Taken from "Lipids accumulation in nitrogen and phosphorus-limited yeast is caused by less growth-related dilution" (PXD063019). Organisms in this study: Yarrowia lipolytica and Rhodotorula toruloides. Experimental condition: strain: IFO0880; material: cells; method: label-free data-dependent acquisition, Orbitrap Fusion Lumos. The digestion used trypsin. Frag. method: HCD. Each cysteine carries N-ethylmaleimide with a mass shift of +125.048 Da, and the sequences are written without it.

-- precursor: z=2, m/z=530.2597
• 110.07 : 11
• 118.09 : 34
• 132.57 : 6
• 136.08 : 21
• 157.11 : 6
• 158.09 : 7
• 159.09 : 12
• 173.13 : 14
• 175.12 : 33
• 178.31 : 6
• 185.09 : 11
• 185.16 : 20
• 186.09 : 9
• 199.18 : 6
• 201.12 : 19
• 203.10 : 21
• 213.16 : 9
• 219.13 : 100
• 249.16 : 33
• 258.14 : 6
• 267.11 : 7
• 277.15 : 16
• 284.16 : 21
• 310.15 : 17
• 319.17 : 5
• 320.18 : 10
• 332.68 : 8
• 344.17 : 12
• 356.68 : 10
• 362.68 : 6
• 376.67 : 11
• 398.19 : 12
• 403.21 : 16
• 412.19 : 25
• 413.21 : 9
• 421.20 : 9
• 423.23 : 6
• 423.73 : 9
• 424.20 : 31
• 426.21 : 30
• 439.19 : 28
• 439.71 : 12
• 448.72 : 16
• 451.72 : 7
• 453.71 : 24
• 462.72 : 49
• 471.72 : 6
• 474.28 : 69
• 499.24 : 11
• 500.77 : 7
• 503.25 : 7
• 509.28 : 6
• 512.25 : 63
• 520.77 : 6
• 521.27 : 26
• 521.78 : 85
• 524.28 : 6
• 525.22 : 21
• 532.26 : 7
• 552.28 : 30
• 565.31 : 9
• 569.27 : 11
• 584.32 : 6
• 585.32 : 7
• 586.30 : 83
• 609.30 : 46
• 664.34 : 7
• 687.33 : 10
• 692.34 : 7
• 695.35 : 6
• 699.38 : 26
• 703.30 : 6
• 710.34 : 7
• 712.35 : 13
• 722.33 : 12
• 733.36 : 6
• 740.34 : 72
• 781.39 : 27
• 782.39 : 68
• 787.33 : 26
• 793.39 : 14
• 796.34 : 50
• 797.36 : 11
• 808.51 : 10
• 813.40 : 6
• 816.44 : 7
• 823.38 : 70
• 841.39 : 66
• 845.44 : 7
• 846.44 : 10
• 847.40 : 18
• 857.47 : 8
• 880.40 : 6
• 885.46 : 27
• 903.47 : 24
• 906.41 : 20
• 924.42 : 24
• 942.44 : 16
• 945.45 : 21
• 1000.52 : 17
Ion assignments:
| m/z | ion |
|---|---|
| 118.09 | y1 |
| 219.13 | y2 |
| 320.18 | y3 |
| 310.15 | b3 |
| 439.19 | b4 |
| 552.28 | b5 |
| 609.30 | b6 |
| 740.34 | b7 |
| 841.39 | b8 |
| 421.20 | b8 2+ |
| 942.44 | b9 |
| 471.72 | b9 2+ |
| 201.12 | y2-H2O |
| 722.33 | b7-H2O |
| 823.38 | b8-H2O |
| 412.19 | b8-H2O 2+ |
| 924.42 | b9-H2O |
| 462.72 | b9-H2O 2+ |
| 524.28 | a5 |
| 712.35 | a7 |
| 110.07 | Imm-H |
Suggested sequence: TAHELGMTTV (prob. 0.99)
Calculated mass: 1058.5066 Da | Precursor error: -1.7 ppm | Matched intensity: 33% | Cleavages seen: 7 of 9 | Peptide ends: one end was not made by the enzyme | Residues the ladder does not order: T1-H3